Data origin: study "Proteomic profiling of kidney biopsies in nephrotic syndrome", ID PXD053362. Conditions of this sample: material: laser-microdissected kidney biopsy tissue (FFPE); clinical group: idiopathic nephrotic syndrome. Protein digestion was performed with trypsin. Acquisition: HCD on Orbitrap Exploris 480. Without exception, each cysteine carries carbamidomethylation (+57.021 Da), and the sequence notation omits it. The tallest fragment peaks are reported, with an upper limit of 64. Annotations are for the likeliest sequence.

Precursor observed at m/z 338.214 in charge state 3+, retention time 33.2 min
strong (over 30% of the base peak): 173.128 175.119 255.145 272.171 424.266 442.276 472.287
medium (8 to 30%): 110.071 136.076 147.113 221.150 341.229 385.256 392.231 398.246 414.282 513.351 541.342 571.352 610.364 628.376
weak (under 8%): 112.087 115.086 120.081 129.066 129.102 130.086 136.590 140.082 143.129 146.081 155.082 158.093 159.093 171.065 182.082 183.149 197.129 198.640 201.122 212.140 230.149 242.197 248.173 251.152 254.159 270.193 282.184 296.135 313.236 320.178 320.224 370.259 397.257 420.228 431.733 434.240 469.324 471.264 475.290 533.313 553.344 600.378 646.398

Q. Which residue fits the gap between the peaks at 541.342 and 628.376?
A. The residue mass of serine (S) is 87.032, which matches the gap of 87.034.

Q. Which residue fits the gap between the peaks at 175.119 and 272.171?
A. The difference is 97.052, which corresponds to proline (P), residue mass 97.053.

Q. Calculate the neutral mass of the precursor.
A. 1011.620 Da = 3 × (m/z − 1.00728).

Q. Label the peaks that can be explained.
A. 175.119 y1, 272.171 y2, 136.590 y2^2, 385.256 y3, 472.287 y4, 541.342 b5, 628.376 b6, 158.093 y1-17, 254.159 y2-18, 255.145 y2-17, 610.364 b6-18, 513.351 a5, 600.378 a6, 173.128 int(VT-28), 201.122 int(VT), 112.087 imm(R-17)

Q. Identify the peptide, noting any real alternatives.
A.
1) RVTIASLPR	95%

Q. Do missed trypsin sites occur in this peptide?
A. 1, located after R1.